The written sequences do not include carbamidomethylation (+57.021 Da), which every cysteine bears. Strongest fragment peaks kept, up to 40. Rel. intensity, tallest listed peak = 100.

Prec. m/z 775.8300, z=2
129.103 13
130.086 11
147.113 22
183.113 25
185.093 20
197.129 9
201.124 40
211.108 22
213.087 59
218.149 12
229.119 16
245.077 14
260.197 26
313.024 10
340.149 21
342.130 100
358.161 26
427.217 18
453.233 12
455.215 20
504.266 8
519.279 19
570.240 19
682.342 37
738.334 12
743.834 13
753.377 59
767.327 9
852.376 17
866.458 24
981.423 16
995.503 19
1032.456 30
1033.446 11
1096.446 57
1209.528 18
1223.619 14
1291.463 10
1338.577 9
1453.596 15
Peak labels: 147.11 y1 +K, 260.20 y2 +I, 504.27 y4 +ED, 738.33 y6 +SM(ox), 852.38 y7 +N, 981.42 y8 +E, 1096.45 y9 +D, 1209.53 y10 +I, 1338.58 y11 +E, 1453.60 y12 +D, 213.09 b2 +PD, 342.13 b3 +E, 455.22 b4 +I, 570.24 b5 +D, 1291.46 b11, 129.10 y1-H2O, 130.09 y1-NH3, 185.09 a2, 427.22 a4, 743.83 precursor-CH4SO++, 201.12 int(ID-CO), 229.12 int(ID), 245.08 int(DE), 340.15 int(DEI-H2O), 358.16 int(DEI)
Candidates, best first:
- PDEIDENSM(ox)EDIK (99%)
Calculated mass: 1549.6454 Da; Error: +0.0 ppm

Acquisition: This one is from Homo sapiens. The peptide ions were fragmented by HCD.